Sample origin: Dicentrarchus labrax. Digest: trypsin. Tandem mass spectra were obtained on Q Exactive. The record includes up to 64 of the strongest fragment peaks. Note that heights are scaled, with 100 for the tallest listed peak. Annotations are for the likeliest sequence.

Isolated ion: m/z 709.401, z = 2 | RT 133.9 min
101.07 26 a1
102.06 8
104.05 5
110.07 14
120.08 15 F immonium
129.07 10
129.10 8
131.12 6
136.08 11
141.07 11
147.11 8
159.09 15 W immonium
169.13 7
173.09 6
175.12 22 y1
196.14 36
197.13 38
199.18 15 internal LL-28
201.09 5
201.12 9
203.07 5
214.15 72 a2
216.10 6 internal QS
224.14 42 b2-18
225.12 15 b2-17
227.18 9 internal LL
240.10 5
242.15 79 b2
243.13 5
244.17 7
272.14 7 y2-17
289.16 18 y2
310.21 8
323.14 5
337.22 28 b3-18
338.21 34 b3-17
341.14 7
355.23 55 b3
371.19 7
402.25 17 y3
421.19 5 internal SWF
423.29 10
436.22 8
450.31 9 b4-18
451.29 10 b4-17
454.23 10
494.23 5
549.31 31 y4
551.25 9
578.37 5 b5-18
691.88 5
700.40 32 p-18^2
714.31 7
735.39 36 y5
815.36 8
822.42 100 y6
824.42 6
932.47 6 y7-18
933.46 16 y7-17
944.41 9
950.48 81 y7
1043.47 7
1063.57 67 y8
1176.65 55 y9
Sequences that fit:
1) QLLLQSWFINR (prob. 99%)
Elemental formula: C67H104N18O16; Calculated monoisotopic mass: 1416.7878 Da; Matched intensity: 75%; Bonds covered: 9 of 10; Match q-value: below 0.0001; Taxon: Dicentrarchus labrax; Precursor neutral mass: 1416.787 Da; Residues whose order the peaks leave open: Q1-L2